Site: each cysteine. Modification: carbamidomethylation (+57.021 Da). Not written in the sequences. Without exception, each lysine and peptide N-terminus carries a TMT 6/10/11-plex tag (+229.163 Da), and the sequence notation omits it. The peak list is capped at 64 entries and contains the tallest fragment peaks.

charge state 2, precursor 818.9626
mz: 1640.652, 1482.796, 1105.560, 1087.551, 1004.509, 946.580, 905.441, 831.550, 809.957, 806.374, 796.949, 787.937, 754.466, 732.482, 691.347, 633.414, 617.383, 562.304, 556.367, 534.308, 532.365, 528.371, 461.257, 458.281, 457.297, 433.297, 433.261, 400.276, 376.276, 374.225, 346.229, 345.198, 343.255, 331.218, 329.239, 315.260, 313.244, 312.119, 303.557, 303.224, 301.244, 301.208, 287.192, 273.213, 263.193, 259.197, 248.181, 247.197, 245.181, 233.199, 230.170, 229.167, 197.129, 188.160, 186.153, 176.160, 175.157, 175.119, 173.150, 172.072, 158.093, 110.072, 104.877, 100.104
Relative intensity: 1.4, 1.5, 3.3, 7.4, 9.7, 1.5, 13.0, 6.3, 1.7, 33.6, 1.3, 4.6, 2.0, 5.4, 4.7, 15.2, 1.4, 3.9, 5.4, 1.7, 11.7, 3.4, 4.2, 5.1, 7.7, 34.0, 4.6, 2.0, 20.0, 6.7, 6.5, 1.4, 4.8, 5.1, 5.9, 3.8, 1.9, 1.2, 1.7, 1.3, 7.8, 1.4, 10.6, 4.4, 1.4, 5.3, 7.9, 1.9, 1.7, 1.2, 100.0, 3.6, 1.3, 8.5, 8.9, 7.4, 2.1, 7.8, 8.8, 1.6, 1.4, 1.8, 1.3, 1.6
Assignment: GSSTEDVVTVGK
Match probability: 99%
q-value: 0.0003
Protein: Tr-type G domain-containing protein (EMIHUDRAFT_124067, R1DT56)
Precursor neutral mass: 1635.911 Da
Peaks accounted for: 230.170 [cleaved tag] | 259.197 [a1] | 287.192 [b1] | 346.229 [a2] | 374.225 [b2] | 376.276 [y1] | 433.261 [a3] | 433.297 [y2] | 461.257 [b3] | 532.365 [y3] | 534.308 [a4] | 562.304 [b4] | 633.414 [y4] | 691.347 [b5] | 732.482 [y5] | 806.374 [b6] | 809.957 [prec-H2O++] | 831.550 [y6] | 905.441 [b7] | 946.580 [y7] | 1004.509 [b8] | 1087.551 [b9-H2O] | 1105.560 [b9]

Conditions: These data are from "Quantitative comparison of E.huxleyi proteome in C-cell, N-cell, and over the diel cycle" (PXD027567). The sample is from Emiliania huxleyi. Peptides were generated by digestion with trypsin. Spectra were acquired by HCD fragmentation; the instrument was Q Exactive HF.